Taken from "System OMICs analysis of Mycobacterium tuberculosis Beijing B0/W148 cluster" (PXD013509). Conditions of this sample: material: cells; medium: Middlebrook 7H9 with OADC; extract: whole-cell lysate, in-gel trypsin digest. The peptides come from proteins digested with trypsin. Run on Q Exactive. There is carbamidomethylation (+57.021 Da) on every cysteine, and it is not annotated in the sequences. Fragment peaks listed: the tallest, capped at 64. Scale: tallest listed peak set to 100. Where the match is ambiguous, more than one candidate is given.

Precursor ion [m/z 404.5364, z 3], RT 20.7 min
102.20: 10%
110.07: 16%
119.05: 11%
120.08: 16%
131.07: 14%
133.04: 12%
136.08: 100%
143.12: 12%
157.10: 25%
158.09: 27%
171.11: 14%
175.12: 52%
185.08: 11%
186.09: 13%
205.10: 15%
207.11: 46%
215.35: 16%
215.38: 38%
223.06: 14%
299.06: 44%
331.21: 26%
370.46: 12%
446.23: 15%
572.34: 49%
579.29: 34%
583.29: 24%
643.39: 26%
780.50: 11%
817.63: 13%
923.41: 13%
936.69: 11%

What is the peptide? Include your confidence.
1) NALCGIHDGVR (very strong, 99%)

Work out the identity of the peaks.
imm. H (110.07), imm. C(cam) (133.04), a2 (158.09), y1 (175.12), b2 (186.09), y3 (331.21), y4 (446.23), y5 (583.29)

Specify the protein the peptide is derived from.
Uncharacterized protein Rv2203 (Rv2203, P9WLI7), residues 135 to 145.